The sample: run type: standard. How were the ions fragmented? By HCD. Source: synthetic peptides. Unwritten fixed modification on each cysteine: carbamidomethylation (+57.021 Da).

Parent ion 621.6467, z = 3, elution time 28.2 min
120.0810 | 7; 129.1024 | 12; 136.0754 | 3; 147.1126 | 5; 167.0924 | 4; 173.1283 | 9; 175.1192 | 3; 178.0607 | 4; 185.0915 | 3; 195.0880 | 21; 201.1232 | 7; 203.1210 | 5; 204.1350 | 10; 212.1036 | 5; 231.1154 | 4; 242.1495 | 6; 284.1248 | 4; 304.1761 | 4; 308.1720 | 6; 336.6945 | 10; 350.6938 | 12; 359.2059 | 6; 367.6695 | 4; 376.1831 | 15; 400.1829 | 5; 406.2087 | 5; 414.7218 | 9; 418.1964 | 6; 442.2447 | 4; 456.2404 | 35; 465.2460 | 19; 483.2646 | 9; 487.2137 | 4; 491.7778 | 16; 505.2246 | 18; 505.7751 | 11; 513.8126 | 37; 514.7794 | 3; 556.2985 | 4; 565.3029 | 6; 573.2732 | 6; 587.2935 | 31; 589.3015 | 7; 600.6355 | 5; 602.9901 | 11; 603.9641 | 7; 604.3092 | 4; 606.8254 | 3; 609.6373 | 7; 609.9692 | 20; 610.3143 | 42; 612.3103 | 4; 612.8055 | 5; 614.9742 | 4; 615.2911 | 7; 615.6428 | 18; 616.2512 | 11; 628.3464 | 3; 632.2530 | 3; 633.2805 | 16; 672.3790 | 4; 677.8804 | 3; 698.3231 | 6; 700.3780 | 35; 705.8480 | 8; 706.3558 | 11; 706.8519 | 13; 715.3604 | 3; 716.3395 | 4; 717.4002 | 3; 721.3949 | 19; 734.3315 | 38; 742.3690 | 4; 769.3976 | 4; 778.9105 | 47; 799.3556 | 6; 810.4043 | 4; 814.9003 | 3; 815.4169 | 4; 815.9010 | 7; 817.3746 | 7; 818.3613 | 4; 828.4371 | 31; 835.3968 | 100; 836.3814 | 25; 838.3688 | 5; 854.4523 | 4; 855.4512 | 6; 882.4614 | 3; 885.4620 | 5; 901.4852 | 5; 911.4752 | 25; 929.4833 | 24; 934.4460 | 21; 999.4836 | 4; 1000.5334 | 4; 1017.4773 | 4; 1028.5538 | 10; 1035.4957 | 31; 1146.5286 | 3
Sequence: FRGPELQTVTTQEGDGK
Reliability: secure, 99%
Mods: none; Theoretical neutral mass: 1861.9170 Da; Share of listed intensity explained: 48%; Residues whose order the peaks leave open: F1-R2, G3-E5, G14-D15
Peak assignments: 120.0810 is immonium F; 129.1024 is y1-H2O; 147.1126 is y1; 173.1283 is int TV-CO; 201.1232 is int TV; 204.1350 is y2; 242.1495 is int LQ; 284.1248 is int GPE; 304.1761 is b2; 350.6938 is b6++; 367.6695 is y7++; 376.1831 is y4; 406.2087 is b7-NH3++; 414.7218 is b7++; 418.1964 is y8++; 456.2404 is b8-H2O++; 465.2460 is b8++; 487.2137 is y5-H2O; 505.2246 is y5; 505.7751 is b9-H2O++; 514.7794 is b9++; 556.2985 is b10-H2O++; 565.3029 is b10++; 573.2732 is y11-H2O++; 587.2935 is b5; 606.8254 is b11-H2O++; 615.6428 is parent-H2O+++; 616.2512 is y6-NH3; 633.2805 is y6; 672.3790 is a6; 700.3780 is b6; 734.3315 is y7; 817.3746 is y8-H2O; 828.4371 is b7; 901.4852 is a8; 911.4752 is b8-H2O; 929.4833 is b8; 934.4460 is y9; 1017.4773 is y10-H2O; 1028.5538 is b9; 1035.4957 is y10; 1146.5286 is y11-NH3